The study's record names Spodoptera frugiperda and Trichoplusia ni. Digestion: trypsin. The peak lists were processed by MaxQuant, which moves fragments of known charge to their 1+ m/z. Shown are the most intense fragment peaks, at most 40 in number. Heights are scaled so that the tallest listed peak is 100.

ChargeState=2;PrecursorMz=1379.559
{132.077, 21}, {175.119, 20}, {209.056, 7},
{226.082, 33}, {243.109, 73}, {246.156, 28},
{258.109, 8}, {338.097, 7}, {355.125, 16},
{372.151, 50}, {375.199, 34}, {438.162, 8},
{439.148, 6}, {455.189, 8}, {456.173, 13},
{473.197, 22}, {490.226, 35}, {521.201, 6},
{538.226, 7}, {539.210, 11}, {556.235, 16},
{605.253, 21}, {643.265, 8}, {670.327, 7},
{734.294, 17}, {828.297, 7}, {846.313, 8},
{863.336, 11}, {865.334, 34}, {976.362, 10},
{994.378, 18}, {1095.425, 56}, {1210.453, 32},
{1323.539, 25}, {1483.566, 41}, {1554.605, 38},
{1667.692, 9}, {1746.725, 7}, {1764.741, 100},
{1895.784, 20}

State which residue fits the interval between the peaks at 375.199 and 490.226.
gap=115.027; residue=aspartate (D); residue mass=115.027

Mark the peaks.
175.12  y1 +R
246.16  y2 +A
375.20  y3 +E
490.23  y4 +D
605.25  y5 +D
734.29  y6 +E
865.33  y7 +M
1095.43  y9 +TE
1210.45  y10 +D
1323.54  y11 +L
1483.57  y12 +C(+57.02)
1554.61  y13 +A
1667.69  y14 +L
1895.78  y16 +MP
243.11  b2 +NQ
372.15  b3 +E
473.20  b4 +T
863.34  b8
994.38  b9 +M
1764.74  b16
226.08  b2-17
355.13  b3-17
455.19  b4-18
456.17  b4-17
556.24  b5-18
643.27  b6-18
846.31  b8-17
976.36  b9-18
1746.73  b16-18
258.11  int(QE)
670.33  int(PLAC(+57.02)LD)

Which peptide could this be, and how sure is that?
NQETTSSDMPLAC(+57.02)LDTEMEDDEAR, 0.99

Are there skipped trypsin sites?
There are none.

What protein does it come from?
Ubiquitin carboxyl-terminal hydrolase 7 (LOC126912510, A0A9R0F3U9, Spodoptera frugiperda), residues 95 to 118 (shared; other genes: 1).

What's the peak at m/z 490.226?
At m/z 490.226 the ion is y4, which denotes the last 4 residues (DEAR), charge 1+.